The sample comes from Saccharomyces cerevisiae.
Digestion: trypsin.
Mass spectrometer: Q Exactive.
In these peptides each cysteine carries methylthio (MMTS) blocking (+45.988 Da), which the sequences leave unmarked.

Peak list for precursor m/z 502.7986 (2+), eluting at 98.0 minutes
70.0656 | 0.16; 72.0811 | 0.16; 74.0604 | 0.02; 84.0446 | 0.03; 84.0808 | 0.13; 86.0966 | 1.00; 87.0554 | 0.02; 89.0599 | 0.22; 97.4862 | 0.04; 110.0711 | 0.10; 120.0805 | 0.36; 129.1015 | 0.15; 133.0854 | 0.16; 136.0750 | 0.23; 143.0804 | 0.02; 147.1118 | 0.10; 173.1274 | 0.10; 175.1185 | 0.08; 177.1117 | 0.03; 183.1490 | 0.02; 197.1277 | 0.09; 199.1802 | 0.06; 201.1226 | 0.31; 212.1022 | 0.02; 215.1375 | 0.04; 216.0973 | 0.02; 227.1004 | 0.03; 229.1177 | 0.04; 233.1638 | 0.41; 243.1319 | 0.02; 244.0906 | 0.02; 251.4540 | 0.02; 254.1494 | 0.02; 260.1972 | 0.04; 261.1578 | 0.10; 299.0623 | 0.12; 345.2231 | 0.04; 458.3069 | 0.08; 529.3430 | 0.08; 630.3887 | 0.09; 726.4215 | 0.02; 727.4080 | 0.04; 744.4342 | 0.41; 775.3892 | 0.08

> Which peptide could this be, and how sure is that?
FINTALLGR, probability 0.99

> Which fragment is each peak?
immonium T: 74.0604
immonium L/I: 86.0966
immonium N: 87.0554
immonium F: 120.0805
y1: 175.1185
NT internal: 216.0973
a2: 233.1638
b2: 261.1578
y3: 345.2231
y4: 458.3069
y5: 529.3430
y6: 630.3887
y7-H2O: 726.4215
y7-NH3: 727.4080
y7: 744.4342

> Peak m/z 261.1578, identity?
The peak at m/z 261.1578 comes from b2, that is, the first 2 residues (FI), charge 1+.

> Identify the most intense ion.
What appears at m/z 86.0966 is immonium L/I, namely the immonium ion of leucine or isoleucine.

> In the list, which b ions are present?
b2.

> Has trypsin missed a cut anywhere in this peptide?
No missed sites.